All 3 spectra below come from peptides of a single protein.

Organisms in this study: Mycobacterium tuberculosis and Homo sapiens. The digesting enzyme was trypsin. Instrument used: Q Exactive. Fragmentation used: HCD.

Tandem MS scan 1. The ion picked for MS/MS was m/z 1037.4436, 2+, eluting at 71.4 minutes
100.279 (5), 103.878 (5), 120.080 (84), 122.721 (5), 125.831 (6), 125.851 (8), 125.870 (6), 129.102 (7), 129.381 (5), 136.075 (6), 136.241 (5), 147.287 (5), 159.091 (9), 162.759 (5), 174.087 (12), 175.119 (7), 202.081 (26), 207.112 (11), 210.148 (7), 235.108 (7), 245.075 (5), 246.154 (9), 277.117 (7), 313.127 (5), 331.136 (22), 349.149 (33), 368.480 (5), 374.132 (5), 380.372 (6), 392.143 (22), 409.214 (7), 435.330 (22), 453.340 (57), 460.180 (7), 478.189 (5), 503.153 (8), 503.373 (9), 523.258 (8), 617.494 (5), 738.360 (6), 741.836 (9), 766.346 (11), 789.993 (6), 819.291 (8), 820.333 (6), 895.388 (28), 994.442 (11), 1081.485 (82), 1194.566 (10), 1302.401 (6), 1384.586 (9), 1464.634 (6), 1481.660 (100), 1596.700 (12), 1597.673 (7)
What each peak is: 175.119 y1 +R; 246.154 y2 +A; 409.214 y3 +Y; 523.258 y4 +N; 766.346 y6 +NE; 895.388 y7 +E; 994.442 y8 +V; 1081.485 y9 +S; 1194.566 y10 +L; 1384.586 y12 +CS; 1481.660 y13 +P; 1596.700 y14 +D; 202.081 b2 +NS; 349.149 b3 +F; 478.189 b4 +E; 1464.634 y13-NH3; 331.136 b3-H2O; 460.180 b4-H2O; 174.087 a2; 207.112 int SF-CO; 235.108 int SF; 245.075 int ED; 277.117 int FE; 374.132 int FED-H2O; 392.143 int FED; 120.080 imm F; 136.075 imm Y
Assignment: NSFEDPCSLSVENENYAR (0.99)

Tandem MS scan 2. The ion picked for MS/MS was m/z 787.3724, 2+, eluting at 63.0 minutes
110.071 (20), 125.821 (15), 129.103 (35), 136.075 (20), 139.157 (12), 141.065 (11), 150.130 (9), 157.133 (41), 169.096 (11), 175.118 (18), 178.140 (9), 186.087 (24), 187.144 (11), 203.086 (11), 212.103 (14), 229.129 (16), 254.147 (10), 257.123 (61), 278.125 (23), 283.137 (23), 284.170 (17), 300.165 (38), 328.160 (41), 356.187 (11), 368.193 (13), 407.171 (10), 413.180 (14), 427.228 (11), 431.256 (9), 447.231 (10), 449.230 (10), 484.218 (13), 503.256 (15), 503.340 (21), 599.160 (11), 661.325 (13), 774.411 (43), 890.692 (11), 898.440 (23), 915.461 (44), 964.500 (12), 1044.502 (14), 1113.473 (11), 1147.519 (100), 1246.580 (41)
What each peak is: 175.118 y1 +R; 278.125 y2 +C; 407.171 y3 +E; 915.461 y8; 1044.502 y9 +E; 1147.519 y10 +C; 1246.580 y11 +V; 257.123 b4; 328.160 b5 +A; 427.228 b6 +V; 898.440 y8-NH3; 449.230 y8-H2O 2+; 229.129 a4; 300.165 a5; 186.087 int AGG; 203.086 int VC
Assignment: AAGGAVCEQPLGLECR (0.99)

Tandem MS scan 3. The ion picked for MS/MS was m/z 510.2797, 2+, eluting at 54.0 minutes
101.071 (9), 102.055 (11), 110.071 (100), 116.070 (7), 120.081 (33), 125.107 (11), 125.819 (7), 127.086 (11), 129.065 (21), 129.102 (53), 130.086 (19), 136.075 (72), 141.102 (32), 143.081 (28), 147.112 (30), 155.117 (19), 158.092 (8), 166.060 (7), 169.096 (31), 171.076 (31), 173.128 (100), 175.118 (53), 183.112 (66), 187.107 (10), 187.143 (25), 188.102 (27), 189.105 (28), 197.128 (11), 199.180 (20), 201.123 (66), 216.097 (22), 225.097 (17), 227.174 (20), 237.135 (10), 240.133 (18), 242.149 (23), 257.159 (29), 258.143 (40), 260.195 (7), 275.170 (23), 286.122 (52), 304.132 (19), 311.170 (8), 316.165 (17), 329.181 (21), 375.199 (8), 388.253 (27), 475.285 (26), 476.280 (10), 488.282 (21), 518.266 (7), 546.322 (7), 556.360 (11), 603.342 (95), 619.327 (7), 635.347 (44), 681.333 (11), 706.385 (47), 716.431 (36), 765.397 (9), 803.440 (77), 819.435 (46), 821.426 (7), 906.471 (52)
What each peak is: 147.112 y1 +K; 275.170 y2 +Q; 388.253 y3 +L; 475.285 y4 +S; 546.322 y5 +A; 603.342 y6 +G; 716.431 y7 +L; 819.435 y8 +C; 906.471 y9 +S; 201.123 b2 +LS; 304.132 b3 +C; 129.102 y1-H2O; 130.086 y1-NH3; 257.159 y2-H2O; 258.143 y2-NH3; 183.112 b2-H2O; 286.122 b3-H2O; 173.128 a2; 216.097 int GAS; 242.149 int LGA; 311.170 int SLQ-H2O; 329.181 int SLQ; 101.071 imm Q
Assignment: LSCLGASLQK (0.99)

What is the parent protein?
Mucin-5B (MUC5B, Q9HC84, Homo sapiens).